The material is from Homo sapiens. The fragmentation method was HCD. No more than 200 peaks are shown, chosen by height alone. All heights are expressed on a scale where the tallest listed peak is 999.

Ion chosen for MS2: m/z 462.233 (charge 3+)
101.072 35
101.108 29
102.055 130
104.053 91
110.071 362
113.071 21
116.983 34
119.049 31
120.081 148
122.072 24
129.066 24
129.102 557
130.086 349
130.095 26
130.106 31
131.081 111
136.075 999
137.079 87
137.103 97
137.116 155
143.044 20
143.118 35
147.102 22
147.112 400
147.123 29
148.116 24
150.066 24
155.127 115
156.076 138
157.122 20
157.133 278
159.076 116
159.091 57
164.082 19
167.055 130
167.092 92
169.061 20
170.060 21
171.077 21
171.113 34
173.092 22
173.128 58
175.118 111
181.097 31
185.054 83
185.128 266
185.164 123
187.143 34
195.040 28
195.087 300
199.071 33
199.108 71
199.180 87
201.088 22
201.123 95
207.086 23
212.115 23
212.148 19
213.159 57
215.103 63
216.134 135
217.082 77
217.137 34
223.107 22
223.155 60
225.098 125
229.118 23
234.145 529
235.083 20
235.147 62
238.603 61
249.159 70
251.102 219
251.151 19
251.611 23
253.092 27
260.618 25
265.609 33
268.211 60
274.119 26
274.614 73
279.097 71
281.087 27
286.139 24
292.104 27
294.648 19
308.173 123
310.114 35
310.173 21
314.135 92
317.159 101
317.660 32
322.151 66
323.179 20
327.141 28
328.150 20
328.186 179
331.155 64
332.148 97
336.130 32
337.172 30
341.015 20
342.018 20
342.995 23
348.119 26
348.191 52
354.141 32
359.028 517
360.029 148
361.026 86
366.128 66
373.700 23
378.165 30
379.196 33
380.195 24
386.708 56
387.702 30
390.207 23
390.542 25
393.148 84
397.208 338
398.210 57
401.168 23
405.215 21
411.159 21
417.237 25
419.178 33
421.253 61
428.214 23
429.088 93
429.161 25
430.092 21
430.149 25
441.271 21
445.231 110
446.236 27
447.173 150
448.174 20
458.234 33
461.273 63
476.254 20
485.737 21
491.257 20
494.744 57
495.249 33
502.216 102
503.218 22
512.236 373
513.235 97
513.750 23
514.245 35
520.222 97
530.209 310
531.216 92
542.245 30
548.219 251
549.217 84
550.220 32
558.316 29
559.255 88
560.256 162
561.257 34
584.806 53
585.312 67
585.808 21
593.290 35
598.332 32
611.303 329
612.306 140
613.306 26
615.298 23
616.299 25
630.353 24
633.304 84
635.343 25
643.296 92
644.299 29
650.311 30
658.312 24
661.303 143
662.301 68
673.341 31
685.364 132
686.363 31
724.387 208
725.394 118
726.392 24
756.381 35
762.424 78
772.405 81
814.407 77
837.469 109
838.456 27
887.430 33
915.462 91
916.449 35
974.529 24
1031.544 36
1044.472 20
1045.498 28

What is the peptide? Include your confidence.
TN(deam)HGHILVDYSK
Match probability: 0.99

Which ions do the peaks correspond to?
imm(K) at 101.108 | imm(H) at 110.071 | y(1)-H2O at 129.102 | y(1)-NH3 at 130.086 | y(1)-H2O 13C at 130.106 | imm(Y) at 136.075 | imm(Y) 13C at 137.079 | y(1) at 147.112 | y(1) 13C at 148.116 | int(HG-CO) at 167.092 | b(3)-NH3 2+ at 169.061 | int(LV-CO) at 185.164 | int(HG) at 195.087 | b(2)-H2O at 199.071 | y(3) 2+ at 199.108 | int(LV) at 213.159 | int(VD) at 215.103 | y(2)-H2O at 216.134 | b(2) at 217.082 | y(2)-H2O 13C at 217.137 | int(YS-CO) at 223.107 | int(HI-CO) at 223.155 | int(N(deam)H-CO) at 225.098 | y(2) at 234.145 | y(2) 13C at 235.147 | int(YS) at 251.102 | int(HI) at 251.151 | int(N(deam)H) at 253.092 | b(5)-H2O 2+ at 265.609 | b(5) 2+ at 274.614 | int(DY) at 279.097 | int(GHI) at 308.173 | int(N(deam)HG) at 310.114 | b(6)-H2O 2+ at 322.151 | int(LVD) at 328.186 | b(6) 2+ at 331.155 | int(HGH) at 332.148 | b(3)-H2O at 336.130 | int(DYS-H2O) at 348.119 | b(3) at 354.141 | int(DYS) at 366.128 | int(VDY) at 378.165 | y(3)-H2O at 379.196 | b(7) 2+ at 387.702 | y(10) 3+ at 390.207 | y(10) 3+ 13C at 390.542 | b(4)-H2O at 393.148 | y(3) at 397.208 | y(3) 13C at 398.210 | b(4) at 411.159 | int(GHIL) at 421.253 | int(ILVD) at 441.271 | int(HGHI) at 445.231 | int(HGHI) 13C at 446.236 | int(N(deam)HGH) at 447.173 | int(N(deam)HGH) 13C at 448.174 | b(9)-H2O 2+ at 485.737 | b(9) 2+ at 494.744 | b(9) 2+ 13C at 495.249 | y(4) at 512.236 | y(4) 13C at 513.235 | a(5) at 520.222 | b(5)-H2O at 530.209 | b(5)-H2O 13C at 531.216 | b(5) at 548.219 | b(5) 13C at 549.217 | b(5) 13C2 at 550.220 | y(10) 2+ at 584.806 | y(10) 2+ 13C at 585.312 | y(10) 2+ 13C2 at 585.808 | y(5)-H2O at 593.290 | y(5) at 611.303 | y(5) 13C at 612.306 | y(5) 13C2 at 613.306 | b(6)-H2O at 643.296 | b(6)-H2O 13C at 644.299 | b(6) at 661.303 | b(6) 13C at 662.301 | y(6) at 724.387 | y(6) 13C at 725.394 | y(6) 13C2 at 726.392 | b(7)-H2O at 756.381 | y(7) at 837.469 | y(8) at 974.529 | y(9) at 1031.544